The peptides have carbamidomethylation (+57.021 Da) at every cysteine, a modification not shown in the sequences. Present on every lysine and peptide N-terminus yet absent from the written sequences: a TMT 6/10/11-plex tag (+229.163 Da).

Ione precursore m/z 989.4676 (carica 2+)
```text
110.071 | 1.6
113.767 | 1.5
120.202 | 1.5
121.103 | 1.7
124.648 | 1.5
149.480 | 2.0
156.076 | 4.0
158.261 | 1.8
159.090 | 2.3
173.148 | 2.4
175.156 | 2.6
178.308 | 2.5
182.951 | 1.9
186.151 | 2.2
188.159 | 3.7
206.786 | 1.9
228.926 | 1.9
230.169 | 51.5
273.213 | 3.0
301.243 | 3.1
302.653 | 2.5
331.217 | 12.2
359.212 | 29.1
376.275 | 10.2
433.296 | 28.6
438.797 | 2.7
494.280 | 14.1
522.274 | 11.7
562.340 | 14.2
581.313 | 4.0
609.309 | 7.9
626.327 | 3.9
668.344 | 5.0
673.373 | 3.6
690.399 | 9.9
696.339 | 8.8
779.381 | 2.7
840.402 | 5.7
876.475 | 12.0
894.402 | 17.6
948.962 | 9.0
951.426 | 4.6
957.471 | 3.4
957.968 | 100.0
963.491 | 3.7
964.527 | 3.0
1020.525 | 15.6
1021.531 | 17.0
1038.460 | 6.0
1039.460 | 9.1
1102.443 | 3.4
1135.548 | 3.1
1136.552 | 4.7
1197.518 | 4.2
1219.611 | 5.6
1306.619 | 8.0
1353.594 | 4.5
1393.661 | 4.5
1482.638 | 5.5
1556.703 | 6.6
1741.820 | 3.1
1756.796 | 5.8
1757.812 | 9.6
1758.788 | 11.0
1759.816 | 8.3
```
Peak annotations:
* 376.275 = y1 +K
* 433.296 = y2 +G
* 562.340 = y3 +E
* 690.399 = y4 +Q
* 876.475 = y5 +W
* 963.491 = y6 +S
* 1020.525 = y7 +G
* 1135.548 = y8 +D
* 359.212 = b1 +E
* 522.274 = b2 +Y
* 609.309 = b3 +S
* 696.339 = b4 +S
* 1102.443 = b8
* 673.373 = y4-NH3
* 779.381 = b5-CH4SO
* 894.402 = b6-CH4SO
* 951.426 = b7-CH4SO
* 1038.460 = b8-CH4SO
* 331.217 = a1
* 494.280 = a2
* 581.313 = a3
* 668.344 = a4
* 957.471 = precursor-CH4SO^2+
* 159.090 = imm W
* 230.169 = whole tag
* 1021.531 = y7 isotope
Interpretation: EYSSM[Oxidation]DGSWQEGK
How sure: 0.99
PTMs: oxidation on M5 | Share of listed intensity explained: 54% | Cleavages seen: 12 of 12 | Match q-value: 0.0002 | Protein's organism: Mus musculus | Neutral mass: 1976.921 Da

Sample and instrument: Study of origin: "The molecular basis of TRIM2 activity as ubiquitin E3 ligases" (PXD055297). The study's record names Homo sapiens and Mus musculus. Recorded for this sample: method: TMT isobaric labelling, high pH reversed-phase fractionation, nanoLC-MS/MS DDA; fraction: fraction 7. Cleavage enzyme: trypsin. Ions fragmented via HCD.